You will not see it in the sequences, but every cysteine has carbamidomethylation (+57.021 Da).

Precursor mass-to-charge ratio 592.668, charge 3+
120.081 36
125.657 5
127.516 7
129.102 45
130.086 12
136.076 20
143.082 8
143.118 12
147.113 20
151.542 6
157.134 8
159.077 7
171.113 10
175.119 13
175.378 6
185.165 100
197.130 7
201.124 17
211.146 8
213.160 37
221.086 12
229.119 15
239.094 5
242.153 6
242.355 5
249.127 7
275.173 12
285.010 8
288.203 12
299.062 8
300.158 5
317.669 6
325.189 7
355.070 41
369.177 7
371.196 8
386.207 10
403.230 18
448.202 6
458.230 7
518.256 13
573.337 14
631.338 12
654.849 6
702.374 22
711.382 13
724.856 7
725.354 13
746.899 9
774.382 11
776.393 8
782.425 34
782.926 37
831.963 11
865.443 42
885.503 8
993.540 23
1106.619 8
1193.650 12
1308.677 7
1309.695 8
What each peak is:
- 147.113: y1
- 275.173: y3
- 403.230: y4
- 1106.619: y10
- 1193.650: y11
- 1308.677: y12
- 654.849: y12++
- 711.382: y13++
- 746.899: y14++
- 782.425: y15++
- 831.963: y16++
- 213.160: b2
- 129.102: y1-H2O
- 130.086: y1-NH3
- 201.124: y2-NH3
- 386.207: y4-NH3
- 702.374: y13-H2O++
- 185.165: a2
- 143.082: internal-AA
- 143.118: internal-VA-CO
- 171.113: internal-VA
- 229.119: internal-LD
- 136.076: immonium Y
- 782.926: y15++ 13C
First choice: IVAALDSVKYALEQGAK (99%)
Molecular formula: C80H134N20O25
Calculated monoisotopic mass: 1774.9829 Da
Share of listed intensity explained: 55%
Bond coverage: 10 of 16
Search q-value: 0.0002
Precursor neutral mass: 1774.982 Da

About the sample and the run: Protease for the digest: trypsin. Acquisition instrument: Q Exactive HF.